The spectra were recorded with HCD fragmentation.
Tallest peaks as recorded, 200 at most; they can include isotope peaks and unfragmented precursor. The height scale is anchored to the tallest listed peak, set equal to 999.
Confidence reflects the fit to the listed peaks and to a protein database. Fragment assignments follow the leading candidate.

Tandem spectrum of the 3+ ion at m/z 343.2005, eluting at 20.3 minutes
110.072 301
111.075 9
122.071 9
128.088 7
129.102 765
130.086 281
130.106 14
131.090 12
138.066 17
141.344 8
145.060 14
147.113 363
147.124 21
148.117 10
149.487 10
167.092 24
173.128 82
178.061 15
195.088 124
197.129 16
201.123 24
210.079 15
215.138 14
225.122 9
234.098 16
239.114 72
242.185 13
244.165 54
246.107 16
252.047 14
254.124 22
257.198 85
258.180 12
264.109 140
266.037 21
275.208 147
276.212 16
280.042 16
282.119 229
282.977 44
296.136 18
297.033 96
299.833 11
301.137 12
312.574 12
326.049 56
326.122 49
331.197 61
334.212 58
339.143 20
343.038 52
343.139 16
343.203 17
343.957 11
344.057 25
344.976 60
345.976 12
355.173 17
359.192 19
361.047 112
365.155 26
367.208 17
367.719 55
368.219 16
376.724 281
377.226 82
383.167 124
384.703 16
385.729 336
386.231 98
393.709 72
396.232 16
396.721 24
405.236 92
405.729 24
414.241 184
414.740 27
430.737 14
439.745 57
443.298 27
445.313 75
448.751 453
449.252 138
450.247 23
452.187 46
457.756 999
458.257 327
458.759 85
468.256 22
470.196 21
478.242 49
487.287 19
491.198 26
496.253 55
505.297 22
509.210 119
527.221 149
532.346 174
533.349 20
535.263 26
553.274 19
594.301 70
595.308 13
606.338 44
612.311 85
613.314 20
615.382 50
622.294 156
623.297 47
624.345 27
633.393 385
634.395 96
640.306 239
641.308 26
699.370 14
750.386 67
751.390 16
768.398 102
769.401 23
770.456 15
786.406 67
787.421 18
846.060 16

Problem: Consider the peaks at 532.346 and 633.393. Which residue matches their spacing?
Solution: The match is threonine (T): gap 101.047, residue mass 101.048.

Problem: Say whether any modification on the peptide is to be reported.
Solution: Negative.

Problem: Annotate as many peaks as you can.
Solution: y_1+ +K = 147.113, y_2+ +K = 275.208, y_4+ +GI = 445.313, y_5+ +S = 532.346, y_6+ +T = 633.393, y_7+ +H = 770.456, y_7++ = 385.729, y_8++ +G = 414.241, y_9++ +S = 457.756, b_2+ +IS = 201.123, b_5+ +GHT = 496.253, b_7+ +SG = 640.306, y_1-H2O+ = 129.102, y_1-NH3+ = 130.086, y_2-H2O+ = 257.198, y_2-NH3+ = 258.180, y_6-H2O+ = 615.382, y_7-H2O++ = 376.724, y_8-H2O++ = 405.236, y_8-NH3++ = 405.729, y_9-H2O++ = 448.751, b_5-H2O+ = 478.242, b_7-H2O+ = 622.294, a_2+ = 173.128, a_5+ = 468.256, a_7+ = 612.311, parent+++ = 343.203, internal SG = 145.060, internal GH-CO = 167.092, internal GH = 195.088, internal HT = 239.114, internal IK = 242.185, internal TSG = 246.107, internal SGH-H2O = 264.109, internal SGH = 282.119, internal GHT = 296.136, internal TSGI = 359.192, internal SGHT = 383.167, H immonium = 110.072, H immonium 13C = 111.075, y_1-H2O+ 13C = 130.106, y_1-NH3+ 13C = 131.090, y_1+ 13C = 148.117, y_2+ 13C = 276.212, y_7-H2O++ 13C = 377.226, y_7++ 13C = 386.231, y_8++ 13C = 414.740, y_9-H2O++ 13C = 449.252, y_9++ 13C = 458.257, y_9++ 13C2 = 458.759, y_5+ 13C = 533.349, a_7+ 13C = 613.314, b_7-H2O+ 13C = 623.297, y_6+ 13C = 634.395, b_7+ 13C = 641.308

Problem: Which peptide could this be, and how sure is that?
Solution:
1) ISGHTSGIKK, 99%

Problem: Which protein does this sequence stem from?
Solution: Serine-threonine kinase receptor-associated protein (STRAP, Q9Y3F4), residues 139 to 148.

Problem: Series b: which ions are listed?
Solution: b2, b5 and b7.